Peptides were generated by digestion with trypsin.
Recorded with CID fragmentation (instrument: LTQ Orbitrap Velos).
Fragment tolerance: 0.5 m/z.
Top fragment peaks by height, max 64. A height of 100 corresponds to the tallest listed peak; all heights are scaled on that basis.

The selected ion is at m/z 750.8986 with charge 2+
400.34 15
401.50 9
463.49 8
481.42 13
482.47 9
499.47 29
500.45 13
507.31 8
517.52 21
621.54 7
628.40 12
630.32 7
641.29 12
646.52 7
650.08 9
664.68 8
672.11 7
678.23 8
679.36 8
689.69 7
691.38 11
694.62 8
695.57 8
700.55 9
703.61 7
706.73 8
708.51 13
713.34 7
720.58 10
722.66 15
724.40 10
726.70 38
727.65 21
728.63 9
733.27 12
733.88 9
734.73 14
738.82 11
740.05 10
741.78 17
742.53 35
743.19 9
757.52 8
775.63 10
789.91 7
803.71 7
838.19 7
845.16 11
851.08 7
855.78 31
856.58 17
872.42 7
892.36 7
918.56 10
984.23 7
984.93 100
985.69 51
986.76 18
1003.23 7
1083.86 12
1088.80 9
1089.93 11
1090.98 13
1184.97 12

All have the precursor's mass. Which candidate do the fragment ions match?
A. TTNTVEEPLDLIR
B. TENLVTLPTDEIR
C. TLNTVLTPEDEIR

A, that is, TTNTVEEPLDLIR. Matched b and y ion counts: 12 for A, 1 for B and 2 for C.

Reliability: 99%
Annotated peaks:
  400.34 b4-H2O
  401.50 y3
  499.47 b5-H2O or y4-NH3
  517.52 b5
  646.52 b6
  650.08 y11^2+
  726.70 y6
  727.65 y6 13C
  757.52 b7-H2O
  775.63 b7
  855.78 y7
  984.93 y8
  1083.86 y9
  1184.97 y10